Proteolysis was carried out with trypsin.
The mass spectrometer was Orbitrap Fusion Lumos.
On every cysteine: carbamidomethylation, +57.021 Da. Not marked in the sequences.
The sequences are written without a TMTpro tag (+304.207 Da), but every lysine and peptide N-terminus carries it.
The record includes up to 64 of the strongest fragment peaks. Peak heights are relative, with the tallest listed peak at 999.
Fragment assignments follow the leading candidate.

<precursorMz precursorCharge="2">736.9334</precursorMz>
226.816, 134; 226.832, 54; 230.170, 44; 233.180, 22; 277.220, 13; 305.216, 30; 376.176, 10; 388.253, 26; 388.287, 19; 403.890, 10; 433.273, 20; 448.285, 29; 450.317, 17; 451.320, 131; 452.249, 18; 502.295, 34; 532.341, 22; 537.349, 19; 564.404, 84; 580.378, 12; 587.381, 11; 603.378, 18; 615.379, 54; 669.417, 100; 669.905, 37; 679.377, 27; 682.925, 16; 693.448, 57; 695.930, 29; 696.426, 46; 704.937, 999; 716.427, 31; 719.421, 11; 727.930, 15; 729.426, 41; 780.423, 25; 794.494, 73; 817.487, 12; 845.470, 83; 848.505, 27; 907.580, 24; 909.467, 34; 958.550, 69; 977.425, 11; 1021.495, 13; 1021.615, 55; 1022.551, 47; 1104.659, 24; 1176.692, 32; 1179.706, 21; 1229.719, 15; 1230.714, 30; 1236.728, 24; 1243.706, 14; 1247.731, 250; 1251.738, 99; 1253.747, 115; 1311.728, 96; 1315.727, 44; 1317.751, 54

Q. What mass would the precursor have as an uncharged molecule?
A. Neutral mass = 2 × (m/z − 1.00728) = 1471.852 Da.

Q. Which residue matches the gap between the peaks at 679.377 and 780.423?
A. Spacing 101.046 -> threonine (T), residue mass 101.048.

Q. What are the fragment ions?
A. y1 (451.320), y2 (564.404), y3 (693.448), y4 (794.494), y5 (907.580), y6 (1021.615), b1 (452.249), b3 (679.377), b4 (780.423), b5 (909.467), b6 (1022.551), b2-CH4SO (502.295), b3-CH4SO (615.379), b4-CH4SO (716.427), b5-CH4SO (845.470), b6-CH4SO (958.550), precursor-CH4SO 2+ (704.937), precursor-H2O 2+ (727.930), tag ion (305.216)

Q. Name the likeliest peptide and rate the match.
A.
- M[+15.9949]NLTELK - confident, 98%

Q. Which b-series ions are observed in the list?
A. b1, b3, b4, b5 and b6.

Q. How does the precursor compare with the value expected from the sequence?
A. Against the calculated m/z of 736.9355, the error is -2.9 ppm.

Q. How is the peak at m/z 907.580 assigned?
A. That's y5 at m/z 907.580, in other words the last 5 residues (LTELK), charge 1+.